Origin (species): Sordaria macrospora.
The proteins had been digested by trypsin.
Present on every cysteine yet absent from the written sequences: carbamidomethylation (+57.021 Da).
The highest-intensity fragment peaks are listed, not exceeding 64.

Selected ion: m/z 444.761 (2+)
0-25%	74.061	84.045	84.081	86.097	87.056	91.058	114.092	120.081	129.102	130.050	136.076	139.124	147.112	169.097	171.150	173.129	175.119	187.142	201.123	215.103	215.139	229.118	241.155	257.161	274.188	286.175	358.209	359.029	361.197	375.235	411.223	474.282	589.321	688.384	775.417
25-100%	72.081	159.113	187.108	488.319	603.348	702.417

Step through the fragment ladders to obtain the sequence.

The precursor's neutral mass is 887.507 Da, given m/z 444.761 and charge 2+.

The y series goes from the C-terminus, and its starting value is water plus a proton (19.018):
y1 175.119: +156.101 = R
y2 274.188: +99.069 = V
y3 375.235: +101.047 = T
y4 488.319: +113.084 = L/I
y5 603.348: +115.029 = D
y6 702.417: +99.069 = V
Final y -> MH+: 186.10 = a gap (could be W, or S + V, in either order)

The b-ion series, read from the N-terminus, with a start of 1.007 (one proton):
b2 187.108: +186.101 = a gap (could be S + V, in either order)
b3 286.175: +99.067 = V

Together the steps give [gap 186.101]VDLTVR, with each open stretch written as its mass. L is written for L/I.

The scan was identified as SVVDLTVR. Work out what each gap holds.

The gap of 186.101 is SV, calculated 186.100.
The peptide's calculated mass is 887.508 Da.

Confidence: near certain, 99%
Fragment assignments:
72.081 imm(V)
74.061 imm(T)
86.097 imm(L/I)
159.113 a(2)
169.097 b(2)-H2O
173.129 int TV-CO
175.119 y(1)
187.108 b(2)
187.142 int LT-CO
201.123 int TV
215.103 int VD
215.139 int LT
229.118 int DL
257.161 y(2)-NH3
274.188 y(2)
286.175 b(3)
358.209 y(3)-NH3
375.235 y(3)
488.319 y(4)
603.348 y(5)
702.417 y(6)